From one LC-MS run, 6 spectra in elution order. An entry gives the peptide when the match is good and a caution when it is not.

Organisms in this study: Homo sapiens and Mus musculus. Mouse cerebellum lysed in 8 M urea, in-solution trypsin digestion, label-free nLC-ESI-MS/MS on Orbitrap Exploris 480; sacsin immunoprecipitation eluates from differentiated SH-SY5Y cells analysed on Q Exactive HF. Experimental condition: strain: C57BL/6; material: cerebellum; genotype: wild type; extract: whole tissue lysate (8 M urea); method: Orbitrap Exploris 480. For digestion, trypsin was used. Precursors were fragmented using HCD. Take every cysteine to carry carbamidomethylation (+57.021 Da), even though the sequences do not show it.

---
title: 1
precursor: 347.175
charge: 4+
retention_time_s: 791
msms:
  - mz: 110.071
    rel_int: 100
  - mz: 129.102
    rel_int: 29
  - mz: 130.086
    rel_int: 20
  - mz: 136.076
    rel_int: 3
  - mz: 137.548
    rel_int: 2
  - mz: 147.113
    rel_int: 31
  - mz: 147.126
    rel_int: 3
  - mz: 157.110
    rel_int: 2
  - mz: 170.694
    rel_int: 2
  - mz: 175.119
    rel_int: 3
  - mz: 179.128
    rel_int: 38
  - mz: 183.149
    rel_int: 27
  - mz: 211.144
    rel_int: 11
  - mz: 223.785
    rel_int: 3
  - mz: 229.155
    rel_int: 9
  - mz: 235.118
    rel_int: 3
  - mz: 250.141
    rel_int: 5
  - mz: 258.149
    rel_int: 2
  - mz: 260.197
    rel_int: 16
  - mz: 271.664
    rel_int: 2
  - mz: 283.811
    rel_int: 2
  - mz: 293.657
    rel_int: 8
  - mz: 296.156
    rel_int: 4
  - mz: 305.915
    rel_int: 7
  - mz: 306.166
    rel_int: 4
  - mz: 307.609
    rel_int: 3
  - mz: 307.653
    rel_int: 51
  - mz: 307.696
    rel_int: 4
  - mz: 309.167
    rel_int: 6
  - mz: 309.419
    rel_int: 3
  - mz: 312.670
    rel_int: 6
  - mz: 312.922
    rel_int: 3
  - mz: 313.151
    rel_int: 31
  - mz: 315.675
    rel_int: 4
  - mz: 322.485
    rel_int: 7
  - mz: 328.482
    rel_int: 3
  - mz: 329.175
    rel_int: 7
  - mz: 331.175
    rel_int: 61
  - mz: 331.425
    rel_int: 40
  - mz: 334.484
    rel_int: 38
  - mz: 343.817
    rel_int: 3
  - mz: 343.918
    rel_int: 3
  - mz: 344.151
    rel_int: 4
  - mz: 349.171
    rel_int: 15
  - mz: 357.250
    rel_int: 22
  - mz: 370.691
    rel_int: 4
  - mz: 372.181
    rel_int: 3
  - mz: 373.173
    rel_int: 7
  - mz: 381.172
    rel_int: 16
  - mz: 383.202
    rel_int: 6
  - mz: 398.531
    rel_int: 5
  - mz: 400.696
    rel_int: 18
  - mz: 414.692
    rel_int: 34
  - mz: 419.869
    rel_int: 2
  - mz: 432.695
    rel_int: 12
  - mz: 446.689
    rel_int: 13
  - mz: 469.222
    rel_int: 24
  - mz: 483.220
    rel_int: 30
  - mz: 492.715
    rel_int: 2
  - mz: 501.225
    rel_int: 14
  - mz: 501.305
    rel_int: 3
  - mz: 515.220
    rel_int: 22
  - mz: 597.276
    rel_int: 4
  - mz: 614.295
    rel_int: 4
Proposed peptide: RRGEDM[+15.9949]MHPLK
Confidence: weak
Competing matches: RRGEDMM[+15.9949]HPLK, weak
Localization is not certain.
Peak identities under the best match:
| m/z | ion |
|---|---|
| 147.113 | y1 +K |
| 260.197 | y2 +L |
| 357.250 | y3 +P |
| 179.128 | y3^2+ |
| 157.110 | b2^2+ +RR |
| 250.141 | b4^2+ +GE |
| 614.295 | b5 +D |
| 307.653 | b5^2+ |
| 381.172 | b6^2+ +M[+15.9949] |
| 446.689 | b7^2+ +M |
| 515.220 | b8^2+ +H |
| 343.817 | b8^3+ |
| 129.102 | y1-H2O |
| 130.086 | y1-NH3 |
| 597.276 | b5-NH3 |
| 331.175 | precursor-CH4SO^4+ |
| 110.071 | Imm-H |
| 331.425 | precursor-CH4SO^4+ isotope |
| 344.151 | b8^3+ isotope |

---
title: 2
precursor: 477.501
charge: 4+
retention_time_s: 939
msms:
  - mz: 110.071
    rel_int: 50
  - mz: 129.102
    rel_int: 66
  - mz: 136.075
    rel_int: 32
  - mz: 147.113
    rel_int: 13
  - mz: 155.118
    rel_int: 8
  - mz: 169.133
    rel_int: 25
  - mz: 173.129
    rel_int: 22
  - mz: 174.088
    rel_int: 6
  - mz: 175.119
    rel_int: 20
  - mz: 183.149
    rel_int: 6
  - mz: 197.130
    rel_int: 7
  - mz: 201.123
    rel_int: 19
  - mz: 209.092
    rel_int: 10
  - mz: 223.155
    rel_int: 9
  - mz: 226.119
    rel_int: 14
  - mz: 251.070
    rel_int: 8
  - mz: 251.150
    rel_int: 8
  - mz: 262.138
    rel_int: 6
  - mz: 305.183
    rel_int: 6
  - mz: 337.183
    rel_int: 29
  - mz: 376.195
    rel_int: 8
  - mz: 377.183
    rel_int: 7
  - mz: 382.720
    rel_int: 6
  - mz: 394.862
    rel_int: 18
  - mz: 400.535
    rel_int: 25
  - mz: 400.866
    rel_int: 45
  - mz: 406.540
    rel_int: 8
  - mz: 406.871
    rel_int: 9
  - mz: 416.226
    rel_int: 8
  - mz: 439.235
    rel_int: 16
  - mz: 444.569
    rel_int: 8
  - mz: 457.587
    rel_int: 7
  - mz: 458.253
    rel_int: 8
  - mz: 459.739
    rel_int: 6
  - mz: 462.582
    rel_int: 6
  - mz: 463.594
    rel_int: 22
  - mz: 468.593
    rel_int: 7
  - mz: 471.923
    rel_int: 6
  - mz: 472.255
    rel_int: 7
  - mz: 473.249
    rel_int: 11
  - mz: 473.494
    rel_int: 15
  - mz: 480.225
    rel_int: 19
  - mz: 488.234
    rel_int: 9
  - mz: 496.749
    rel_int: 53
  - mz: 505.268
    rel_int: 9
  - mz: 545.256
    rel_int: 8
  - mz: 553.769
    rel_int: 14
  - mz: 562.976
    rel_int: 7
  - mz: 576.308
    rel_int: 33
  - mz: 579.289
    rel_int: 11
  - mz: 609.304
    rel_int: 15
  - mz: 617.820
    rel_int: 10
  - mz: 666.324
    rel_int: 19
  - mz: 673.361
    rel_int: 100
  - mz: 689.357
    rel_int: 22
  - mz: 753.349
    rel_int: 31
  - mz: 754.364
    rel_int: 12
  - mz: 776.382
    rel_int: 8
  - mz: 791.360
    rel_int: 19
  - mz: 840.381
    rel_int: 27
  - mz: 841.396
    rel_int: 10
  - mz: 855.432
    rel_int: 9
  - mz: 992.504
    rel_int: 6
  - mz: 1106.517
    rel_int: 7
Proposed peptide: HIRLENNDNKPVTNSR
Confidence: very strong
PTMs: none
Peak identities:
| m/z | ion |
|---|---|
| 175.119 | y1 +R |
| 376.195 | y3 +NS |
| 576.308 | y5 +VT |
| 673.361 | y6 +P |
| 337.183 | y6^2+ |
| 458.253 | y8^2+ +NK |
| 251.150 | b2 +HI |
| 439.235 | b7^2+ |
| 992.504 | b8 +D |
| 496.749 | b8^2+ |
| 1106.517 | b9 +N |
| 553.769 | b9^2+ |
| 617.820 | b10^2+ +K |
| 444.569 | b11^3+ +P |
| 488.234 | b8-NH3^2+ |
| 545.256 | b9-NH3^2+ |
| 609.304 | b10-NH3^2+ |
| 223.155 | a2 |
| 473.249 | precursor-NH3^4+ |
| 110.071 | Imm-H |

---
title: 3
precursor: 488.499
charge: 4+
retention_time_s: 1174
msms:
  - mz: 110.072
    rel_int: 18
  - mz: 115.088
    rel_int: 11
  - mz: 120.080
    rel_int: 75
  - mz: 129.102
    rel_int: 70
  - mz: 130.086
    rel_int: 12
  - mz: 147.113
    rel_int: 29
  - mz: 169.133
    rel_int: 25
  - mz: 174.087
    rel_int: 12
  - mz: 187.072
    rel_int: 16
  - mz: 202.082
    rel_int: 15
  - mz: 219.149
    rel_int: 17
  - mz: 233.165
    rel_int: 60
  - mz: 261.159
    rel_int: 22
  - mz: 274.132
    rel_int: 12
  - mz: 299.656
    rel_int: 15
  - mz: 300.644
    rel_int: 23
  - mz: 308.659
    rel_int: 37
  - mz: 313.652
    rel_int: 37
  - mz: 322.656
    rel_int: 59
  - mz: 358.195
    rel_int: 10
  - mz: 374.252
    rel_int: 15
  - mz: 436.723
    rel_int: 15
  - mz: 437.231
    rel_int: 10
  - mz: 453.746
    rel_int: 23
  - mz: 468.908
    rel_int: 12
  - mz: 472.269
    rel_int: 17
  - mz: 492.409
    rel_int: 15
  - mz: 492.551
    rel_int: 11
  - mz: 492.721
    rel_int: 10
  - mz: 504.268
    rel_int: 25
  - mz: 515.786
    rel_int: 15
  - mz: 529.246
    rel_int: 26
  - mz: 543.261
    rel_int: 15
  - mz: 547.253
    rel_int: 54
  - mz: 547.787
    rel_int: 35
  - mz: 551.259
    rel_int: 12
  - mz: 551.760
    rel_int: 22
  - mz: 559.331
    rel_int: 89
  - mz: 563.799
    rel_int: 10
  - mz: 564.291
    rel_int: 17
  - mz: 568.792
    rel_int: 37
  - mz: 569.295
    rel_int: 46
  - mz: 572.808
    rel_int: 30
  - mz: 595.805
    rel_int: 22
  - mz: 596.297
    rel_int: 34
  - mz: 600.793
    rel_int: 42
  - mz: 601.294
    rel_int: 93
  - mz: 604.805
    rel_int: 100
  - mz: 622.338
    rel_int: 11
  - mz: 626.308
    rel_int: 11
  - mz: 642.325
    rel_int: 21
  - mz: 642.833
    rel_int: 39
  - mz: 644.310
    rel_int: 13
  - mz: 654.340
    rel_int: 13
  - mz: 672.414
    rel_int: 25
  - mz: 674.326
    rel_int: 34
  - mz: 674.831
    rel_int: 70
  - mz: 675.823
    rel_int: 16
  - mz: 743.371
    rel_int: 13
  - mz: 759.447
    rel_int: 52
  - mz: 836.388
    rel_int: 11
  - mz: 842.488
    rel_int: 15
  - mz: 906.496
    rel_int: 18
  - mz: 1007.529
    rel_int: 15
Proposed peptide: MKGETPVNSTM[+15.9949]SIGQARK
Confidence: very strong
PTMs: oxidation on M11 | From protein: Guanine nucleotide-binding protein G(I)/G(S)/G(O) subunit gamma-3 (GNG3, P63215) | Position in protein: 1-18
Peak identities:
| m/z | ion |
|---|---|
| 147.113 | y1 +K |
| 374.252 | y3 +AR |
| 559.331 | y5 +GQ |
| 672.414 | y6 +I |
| 759.447 | y7 +S |
| 453.746 | y8^2+ +M[+15.9949] |
| 1007.529 | y9 +T |
| 504.268 | y9^2+ |
| 547.787 | y10^2+ +S |
| 604.805 | y11^2+ +N |
| 654.340 | y12^2+ +V |
| 468.908 | y13^3+ +P |
| 547.253 | b5 |
| 274.132 | b5^2+ |
| 644.310 | b6 +P |
| 322.656 | b6^2+ |
| 743.371 | b7 +V |
| 129.102 | y1-H2O |
| 130.086 | y1-NH3 |
| 842.488 | y8-CH4SO |
| 472.269 | y9-CH4SO^2+ |
| 515.786 | y10-CH4SO^2+ |
| 572.808 | y11-CH4SO^2+ |
| 595.805 | y11-H2O^2+ |
| 596.297 | y11-NH3^2+ |
| 622.338 | y12-CH4SO^2+ |
| 529.246 | b5-H2O |
| 313.652 | b6-H2O^2+ |
| 174.087 | NS-CO internal |
| 187.072 | GE internal |
| 202.082 | NS internal |

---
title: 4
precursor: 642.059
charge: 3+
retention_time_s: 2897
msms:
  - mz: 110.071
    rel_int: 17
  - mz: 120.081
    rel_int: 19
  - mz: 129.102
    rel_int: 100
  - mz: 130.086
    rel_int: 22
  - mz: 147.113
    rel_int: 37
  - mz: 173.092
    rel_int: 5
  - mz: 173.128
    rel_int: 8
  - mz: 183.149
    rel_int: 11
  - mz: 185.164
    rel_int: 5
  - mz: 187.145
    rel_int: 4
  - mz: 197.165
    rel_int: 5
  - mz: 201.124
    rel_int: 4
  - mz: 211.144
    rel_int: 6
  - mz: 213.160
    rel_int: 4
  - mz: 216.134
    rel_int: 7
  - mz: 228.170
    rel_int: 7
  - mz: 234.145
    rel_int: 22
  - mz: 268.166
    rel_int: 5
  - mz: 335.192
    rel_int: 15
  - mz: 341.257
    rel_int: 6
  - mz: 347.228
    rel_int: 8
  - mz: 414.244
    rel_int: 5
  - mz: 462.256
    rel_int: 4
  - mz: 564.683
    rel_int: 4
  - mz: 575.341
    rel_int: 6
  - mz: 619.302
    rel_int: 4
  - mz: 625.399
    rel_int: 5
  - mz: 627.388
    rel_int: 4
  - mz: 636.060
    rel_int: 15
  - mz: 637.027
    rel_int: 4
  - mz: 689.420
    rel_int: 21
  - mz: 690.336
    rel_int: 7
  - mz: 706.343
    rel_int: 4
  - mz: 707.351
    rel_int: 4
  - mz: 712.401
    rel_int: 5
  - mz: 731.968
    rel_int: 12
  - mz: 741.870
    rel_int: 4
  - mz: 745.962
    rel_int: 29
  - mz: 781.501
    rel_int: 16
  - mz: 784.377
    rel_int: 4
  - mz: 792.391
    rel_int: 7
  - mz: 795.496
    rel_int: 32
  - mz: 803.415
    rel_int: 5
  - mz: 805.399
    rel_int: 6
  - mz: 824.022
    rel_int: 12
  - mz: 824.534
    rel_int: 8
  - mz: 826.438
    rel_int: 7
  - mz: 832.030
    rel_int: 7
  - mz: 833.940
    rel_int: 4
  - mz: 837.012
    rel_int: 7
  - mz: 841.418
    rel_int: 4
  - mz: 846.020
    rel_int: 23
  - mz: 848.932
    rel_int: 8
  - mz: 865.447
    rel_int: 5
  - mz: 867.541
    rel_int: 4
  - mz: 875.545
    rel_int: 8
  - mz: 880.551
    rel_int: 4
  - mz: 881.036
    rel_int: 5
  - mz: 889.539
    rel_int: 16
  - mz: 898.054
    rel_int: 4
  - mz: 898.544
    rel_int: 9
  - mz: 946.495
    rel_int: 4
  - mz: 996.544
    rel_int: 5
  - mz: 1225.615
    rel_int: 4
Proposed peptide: GSGIVTRRPLVLQLVTSK
Confidence: strong
PTMs: none
Peak identities:
| m/z | ion |
|---|---|
| 147.113 | y1 +K |
| 234.145 | y2 +S |
| 335.192 | y3 +T |
| 414.244 | b8^2+ |
| 689.420 | b13^2+ |
| 745.962 | b14^2+ +L |
| 795.496 | b15^2+ +V |
| 846.020 | b16^2+ +T |
| 889.539 | b17^2+ +S |
| 129.102 | y1-H2O |
| 130.086 | y1-NH3 |
| 216.134 | y2-H2O |
| 837.012 | b16-H2O^2+ |
| 636.060 | precursor-H2O^3+ |

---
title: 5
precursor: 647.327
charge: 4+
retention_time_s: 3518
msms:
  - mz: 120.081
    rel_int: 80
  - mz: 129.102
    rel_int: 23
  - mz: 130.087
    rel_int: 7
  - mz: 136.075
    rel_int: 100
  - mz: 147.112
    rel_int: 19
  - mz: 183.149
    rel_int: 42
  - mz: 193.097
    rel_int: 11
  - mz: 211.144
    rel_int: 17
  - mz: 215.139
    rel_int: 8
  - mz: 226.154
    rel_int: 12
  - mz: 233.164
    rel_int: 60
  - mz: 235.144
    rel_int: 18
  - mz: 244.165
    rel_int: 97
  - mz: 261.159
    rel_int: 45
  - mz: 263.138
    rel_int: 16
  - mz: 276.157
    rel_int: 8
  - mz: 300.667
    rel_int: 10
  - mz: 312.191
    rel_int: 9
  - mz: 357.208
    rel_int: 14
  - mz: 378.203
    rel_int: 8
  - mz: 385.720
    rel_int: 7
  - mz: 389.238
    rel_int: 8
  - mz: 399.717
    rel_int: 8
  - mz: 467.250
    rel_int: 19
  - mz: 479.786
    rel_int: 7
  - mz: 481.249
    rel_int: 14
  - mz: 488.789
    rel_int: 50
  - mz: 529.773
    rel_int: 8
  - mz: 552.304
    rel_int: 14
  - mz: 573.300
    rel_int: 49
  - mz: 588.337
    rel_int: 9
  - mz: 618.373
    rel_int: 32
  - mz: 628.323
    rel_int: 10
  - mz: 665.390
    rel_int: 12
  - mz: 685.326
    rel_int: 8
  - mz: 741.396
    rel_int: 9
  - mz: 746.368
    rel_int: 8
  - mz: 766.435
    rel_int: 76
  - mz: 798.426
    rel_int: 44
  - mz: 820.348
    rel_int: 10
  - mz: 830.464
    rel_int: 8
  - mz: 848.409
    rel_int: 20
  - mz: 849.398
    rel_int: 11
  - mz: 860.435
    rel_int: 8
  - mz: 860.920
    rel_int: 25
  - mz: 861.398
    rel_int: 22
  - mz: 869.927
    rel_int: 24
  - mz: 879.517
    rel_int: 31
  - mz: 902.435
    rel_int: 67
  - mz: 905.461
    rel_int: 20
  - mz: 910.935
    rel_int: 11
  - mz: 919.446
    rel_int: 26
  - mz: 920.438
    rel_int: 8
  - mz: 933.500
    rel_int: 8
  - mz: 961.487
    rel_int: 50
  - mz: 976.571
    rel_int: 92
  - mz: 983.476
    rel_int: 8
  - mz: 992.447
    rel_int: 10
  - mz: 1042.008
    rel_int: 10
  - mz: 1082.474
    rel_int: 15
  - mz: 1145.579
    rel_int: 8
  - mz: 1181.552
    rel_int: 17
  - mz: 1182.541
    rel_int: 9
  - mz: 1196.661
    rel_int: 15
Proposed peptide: FLVYVANFDEKDPRTFEGVDPK
Confidence: weak
Peak identities:
| m/z | ion |
|---|---|
| 147.112 | y1 +K |
| 244.165 | y2 +P |
| 573.300 | y10^2+ |
| 261.159 | b2 +FL |
| 129.102 | y1-H2O |
| 130.087 | y1-NH3 |
| 226.154 | y2-H2O |
| 1181.552 | b10-NH3 |
| 233.164 | a2 |
| 120.081 | Imm-F |
| 136.075 | Imm-Y |

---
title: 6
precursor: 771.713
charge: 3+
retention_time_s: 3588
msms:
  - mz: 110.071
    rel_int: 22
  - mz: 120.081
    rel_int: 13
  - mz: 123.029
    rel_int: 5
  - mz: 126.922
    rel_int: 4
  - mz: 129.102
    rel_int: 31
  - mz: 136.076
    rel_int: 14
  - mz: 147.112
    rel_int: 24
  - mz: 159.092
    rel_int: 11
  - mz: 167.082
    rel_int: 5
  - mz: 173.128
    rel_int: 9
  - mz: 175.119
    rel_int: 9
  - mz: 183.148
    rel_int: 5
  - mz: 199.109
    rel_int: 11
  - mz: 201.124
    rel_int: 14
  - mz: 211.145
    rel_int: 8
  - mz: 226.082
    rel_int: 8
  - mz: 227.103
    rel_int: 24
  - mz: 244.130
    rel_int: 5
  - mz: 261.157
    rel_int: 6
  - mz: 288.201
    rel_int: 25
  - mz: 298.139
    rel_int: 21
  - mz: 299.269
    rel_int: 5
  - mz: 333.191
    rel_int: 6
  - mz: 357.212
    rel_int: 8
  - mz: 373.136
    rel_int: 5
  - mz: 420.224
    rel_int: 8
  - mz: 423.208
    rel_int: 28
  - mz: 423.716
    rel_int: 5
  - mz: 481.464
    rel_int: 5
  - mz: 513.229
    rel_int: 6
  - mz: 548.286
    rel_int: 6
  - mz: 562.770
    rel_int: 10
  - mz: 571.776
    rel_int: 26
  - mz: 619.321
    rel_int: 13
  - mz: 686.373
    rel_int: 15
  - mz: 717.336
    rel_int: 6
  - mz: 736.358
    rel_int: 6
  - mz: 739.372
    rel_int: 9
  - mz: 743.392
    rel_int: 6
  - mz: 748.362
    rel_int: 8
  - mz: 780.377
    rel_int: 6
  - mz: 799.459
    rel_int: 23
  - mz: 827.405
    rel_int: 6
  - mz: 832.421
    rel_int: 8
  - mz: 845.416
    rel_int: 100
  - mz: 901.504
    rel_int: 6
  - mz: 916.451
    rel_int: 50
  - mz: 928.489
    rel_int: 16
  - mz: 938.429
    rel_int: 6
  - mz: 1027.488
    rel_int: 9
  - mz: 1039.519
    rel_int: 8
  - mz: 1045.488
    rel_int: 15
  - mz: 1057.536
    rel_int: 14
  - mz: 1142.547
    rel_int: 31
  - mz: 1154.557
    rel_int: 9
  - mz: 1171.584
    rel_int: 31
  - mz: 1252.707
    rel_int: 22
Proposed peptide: DKLSELLEENPEAPEAQSWK
Confidence: very strong
PTMs: none | From protein: Dystonin (Dst, Q91ZU6) | Position in protein: 4508-4527
Peak identities:
| m/z | ion |
|---|---|
| 147.112 | y1 +K |
| 333.191 | y2 +W |
| 420.224 | y3 +S |
| 548.286 | y4 +Q |
| 619.321 | y5 +A |
| 748.362 | y6 +E |
| 845.416 | y7 +P |
| 423.208 | y7^2+ |
| 916.451 | y8 +A |
| 1045.488 | y9 +E |
| 1142.547 | y10 +P |
| 571.776 | y10^2+ |
| 244.130 | b2 +DK |
| 357.212 | b3 +L |
| 686.373 | b6 +SEL |
| 799.459 | b7 +L |
| 928.489 | b8 +E |
| 1057.536 | b9 +E |
| 1171.584 | b10 +N |
| 129.102 | y1-H2O |
| 827.405 | y7-H2O |
| 1027.488 | y9-H2O |
| 562.770 | y10-H2O^2+ |
| 227.103 | b2-NH3 |
| 1039.519 | b9-H2O |
| 1154.557 | b10-NH3 |
| 173.128 | LS-CO internal |
| 201.124 | LS internal |
| 298.139 | PEA internal |
| 373.136 | EEN internal |
| 513.229 | PEAQS internal |
| 159.092 | Imm-W |